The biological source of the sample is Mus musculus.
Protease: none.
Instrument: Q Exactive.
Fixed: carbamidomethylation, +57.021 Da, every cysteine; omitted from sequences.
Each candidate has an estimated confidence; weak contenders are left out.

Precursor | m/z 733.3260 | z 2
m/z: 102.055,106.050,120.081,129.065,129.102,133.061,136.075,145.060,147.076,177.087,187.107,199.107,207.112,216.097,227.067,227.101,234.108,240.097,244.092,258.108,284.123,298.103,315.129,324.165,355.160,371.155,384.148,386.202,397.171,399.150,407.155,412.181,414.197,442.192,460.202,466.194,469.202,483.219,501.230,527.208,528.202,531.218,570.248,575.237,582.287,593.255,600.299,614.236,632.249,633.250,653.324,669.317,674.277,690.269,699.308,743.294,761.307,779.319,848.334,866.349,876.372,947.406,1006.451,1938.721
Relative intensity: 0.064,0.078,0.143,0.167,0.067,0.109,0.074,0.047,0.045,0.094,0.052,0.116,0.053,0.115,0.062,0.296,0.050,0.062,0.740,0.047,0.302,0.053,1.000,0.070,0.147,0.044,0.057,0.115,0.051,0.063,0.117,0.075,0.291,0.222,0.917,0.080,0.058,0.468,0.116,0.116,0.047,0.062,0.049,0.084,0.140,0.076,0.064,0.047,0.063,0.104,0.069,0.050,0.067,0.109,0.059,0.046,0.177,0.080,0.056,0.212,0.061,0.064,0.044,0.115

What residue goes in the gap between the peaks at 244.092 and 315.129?
With a residue mass of 71.037, alanine (A) matches the gap of 71.037.

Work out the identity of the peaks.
[(106.05, "y1"), (177.09, "y2"), (234.11, "y3"), (460.20, "y5"), (632.25, "y7"), (779.32, "y8"), (866.35, "y9"), (244.09, "b2"), (315.13, "b3"), (414.20, "b4"), (501.23, "b5"), (600.30, "b6"), (1006.45, "b10"), (442.19, "y5-H2O"), (614.24, "y7-H2O"), (761.31, "y8-H2O"), (848.33, "y9-H2O"), (947.41, "y10-H2O"), (227.07, "b2-NH3"), (298.10, "b3-NH3"), (397.17, "b4-NH3"), (483.22, "b5-H2O"), (582.29, "b6-H2O"), (669.32, "b7-H2O"), (216.10, "a2"), (386.20, "a4"), (129.07, "internal GA"), (187.11, "internal VS"), (199.11, "internal PE-CO"), (227.10, "internal PE"), (240.10, "internal EGA-H2O"), (258.11, "internal EGA"), (284.12, "internal PEG"), (355.16, "internal PEGA"), (399.15, "internal GDPE"), (407.16, "internal SFGD"), (102.06, "imm. E"), (120.08, "imm. F")]

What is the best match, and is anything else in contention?
1. DQAVSVSFGDPEGAS - 85%
2. DQAVSVSFGDPEGSA - 10%

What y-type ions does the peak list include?
y1, y2, y3, y5, y7, y8 and y9.

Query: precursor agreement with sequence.
With a calculated m/z of 733.3257, the error comes to +0.4 ppm.

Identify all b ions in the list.
b2, b3, b4, b5, b6 and b10.

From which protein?
Alpha-defensin 24 (Defa24, Q5G865), residues 39 to 53.